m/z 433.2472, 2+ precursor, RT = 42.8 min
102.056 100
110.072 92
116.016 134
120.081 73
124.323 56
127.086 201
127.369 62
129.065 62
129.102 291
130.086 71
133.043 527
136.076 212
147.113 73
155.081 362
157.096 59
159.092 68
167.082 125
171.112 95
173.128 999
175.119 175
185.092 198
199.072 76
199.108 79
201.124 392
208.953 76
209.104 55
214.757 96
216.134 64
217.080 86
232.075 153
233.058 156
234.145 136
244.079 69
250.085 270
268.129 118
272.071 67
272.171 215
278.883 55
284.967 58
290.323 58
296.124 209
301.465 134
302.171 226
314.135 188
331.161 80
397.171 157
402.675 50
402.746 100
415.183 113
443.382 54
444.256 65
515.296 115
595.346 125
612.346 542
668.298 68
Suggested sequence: GPVPAAPTR
Chance of being right: 98%
Modifications: none
Chemical formula: C38H64N12O11
Monoisotopic mass: 864.4818 Da
Error: -2.2 ppm
Matched intensity: 17%
Bond coverage: 5 of 8
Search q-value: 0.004
Assignments: 127.086 a2, 155.081 b2, 175.119 y1, 444.256 y4, 515.296 y5, 612.346 y6

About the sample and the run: The sample was taken from Sus scrofa domesticus. Protein digestion was performed with trypsin. Spectra were recorded on Q Exactive HF using HCD fragmentation.